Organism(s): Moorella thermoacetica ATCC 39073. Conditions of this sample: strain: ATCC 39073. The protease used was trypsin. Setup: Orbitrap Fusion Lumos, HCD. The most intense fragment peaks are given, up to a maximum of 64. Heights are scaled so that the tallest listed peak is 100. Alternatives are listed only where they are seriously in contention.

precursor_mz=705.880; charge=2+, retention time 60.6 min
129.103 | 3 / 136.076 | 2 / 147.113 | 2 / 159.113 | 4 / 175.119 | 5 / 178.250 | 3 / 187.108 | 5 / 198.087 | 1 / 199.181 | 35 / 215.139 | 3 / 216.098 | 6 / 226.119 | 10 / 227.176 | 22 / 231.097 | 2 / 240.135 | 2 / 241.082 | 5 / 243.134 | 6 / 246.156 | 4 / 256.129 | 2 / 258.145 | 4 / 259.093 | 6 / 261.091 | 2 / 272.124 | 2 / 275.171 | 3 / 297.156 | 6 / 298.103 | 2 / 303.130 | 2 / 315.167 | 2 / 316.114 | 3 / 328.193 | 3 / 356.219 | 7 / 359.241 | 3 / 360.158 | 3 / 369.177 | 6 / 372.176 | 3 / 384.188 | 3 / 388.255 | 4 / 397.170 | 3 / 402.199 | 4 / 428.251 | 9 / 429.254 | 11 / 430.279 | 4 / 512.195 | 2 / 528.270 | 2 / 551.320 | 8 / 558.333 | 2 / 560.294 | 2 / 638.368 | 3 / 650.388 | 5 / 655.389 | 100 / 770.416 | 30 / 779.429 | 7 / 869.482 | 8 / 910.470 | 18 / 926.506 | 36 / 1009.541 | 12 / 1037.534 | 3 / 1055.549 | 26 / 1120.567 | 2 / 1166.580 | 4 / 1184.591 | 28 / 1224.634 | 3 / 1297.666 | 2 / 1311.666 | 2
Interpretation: LLEEGVDPQALAR, probability 90%
Intensity explained: 72%
Backbone bonds with an ion: 12 of 12
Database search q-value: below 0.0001
Precursor neutral mass: 1409.745 Da
Residues whose order the peaks leave open: none
Assigned peaks:
129.103 | 3 "?" / 136.076 | 2 "?" / 147.113 | 2 "?" / 159.113 | 4 "?" / 175.119 | 5 "y1" / 178.250 | 3 "?" / 187.108 | 5 "?" / 198.087 | 1 "?" / 199.181 | 35 "a2" / 215.139 | 3 "int. LE-CO" / 216.098 | 6 "?" / 226.119 | 10 "int. PQ" / 227.176 | 22 "b2" / 231.097 | 2 "int. EE-CO" / 240.135 | 2 "?" / 241.082 | 5 "int. EE-H2O" / 243.134 | 6 "int. LE" / 246.156 | 4 "y2" / 256.129 | 2 "?" / 258.145 | 4 "?" / 259.093 | 6 "int. EE" / 261.091 | 2 "?" / 272.124 | 2 "int. GVD" / 275.171 | 3 "?" / 297.156 | 6 "int. PQA" / 298.103 | 2 "int. EEG-H2O" / 303.130 | 2 "?" / 315.167 | 2 "?" / 316.114 | 3 "int. EEG" / 328.193 | 3 "?" / 356.219 | 7 "b3" / 359.241 | 3 "y3" / 360.158 | 3 "?" / 369.177 | 6 "int. GVDP" / 372.176 | 3 "int. LEE" / 384.188 | 3 "?" / 388.255 | 4 "?" / 397.170 | 3 "?" / 402.199 | 4 "?" / 428.251 | 9 "?" / 429.254 | 11 "?" / 430.279 | 4 "y4" / 512.195 | 2 "?" / 528.270 | 2 "?" / 551.320 | 8 "?" / 558.333 | 2 "y5" / 560.294 | 2 "?" / 638.368 | 3 "y6-NH3" / 650.388 | 5 "?" / 655.389 | 100 "y6" / 770.416 | 30 "y7" / 779.429 | 7 "?" / 869.482 | 8 "y8" / 910.470 | 18 "?" / 926.506 | 36 "y9" / 1009.541 | 12 "?" / 1037.534 | 3 "y10-H2O" / 1055.549 | 26 "y10" / 1120.567 | 2 "?" / 1166.580 | 4 "y11-H2O" / 1184.591 | 28 "y11" / 1224.634 | 3 "?" / 1297.666 | 2 "y12" / 1311.666 | 2 "?"
Probably mixed in: VSSQVMEVYLQK (2+), giving y1 147.113, b2 187.108, y2 275.171, y3 388.255, b4 402.199, y4 551.320, y5 650.388, y6 779.429, y7 910.470, y8 1009.541, y10 1224.634, y11 1311.666